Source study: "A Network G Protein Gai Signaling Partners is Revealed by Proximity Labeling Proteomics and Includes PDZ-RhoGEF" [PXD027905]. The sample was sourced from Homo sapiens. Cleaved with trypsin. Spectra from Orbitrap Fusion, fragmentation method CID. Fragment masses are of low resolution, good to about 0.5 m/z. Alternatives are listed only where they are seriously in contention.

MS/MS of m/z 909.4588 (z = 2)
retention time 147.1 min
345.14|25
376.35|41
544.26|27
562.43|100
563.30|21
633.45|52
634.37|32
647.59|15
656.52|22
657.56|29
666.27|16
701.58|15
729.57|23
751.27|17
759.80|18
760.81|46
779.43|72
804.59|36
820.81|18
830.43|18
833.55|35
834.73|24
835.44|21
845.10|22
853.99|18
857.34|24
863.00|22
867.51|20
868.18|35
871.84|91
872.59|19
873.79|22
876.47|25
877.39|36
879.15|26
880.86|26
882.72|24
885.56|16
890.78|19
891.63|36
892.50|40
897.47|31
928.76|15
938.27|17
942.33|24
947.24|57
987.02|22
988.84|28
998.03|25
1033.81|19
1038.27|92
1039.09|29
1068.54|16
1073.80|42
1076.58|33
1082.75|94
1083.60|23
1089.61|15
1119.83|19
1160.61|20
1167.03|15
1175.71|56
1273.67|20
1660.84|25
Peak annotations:
mz,ion
345.14,b1
666.27,y6
701.58,a5
729.57,b5
876.47,b6
942.33,y8
1089.61,y9
1160.61,y10
1273.67,y11
Peptide: [+229.1629]-DISLAFFEAASMMR (confidence 0.90)
Modifications: a TMT 6/10/11-plex tag on the N-terminus
Formula: C78[13C]4H129N18[15N]O23S2
Matched intensity: 9%
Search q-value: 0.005
Neutral mass: 1816.903 Da
Residues whose order the peaks leave open: I2-S3, F7-E8, A9-R14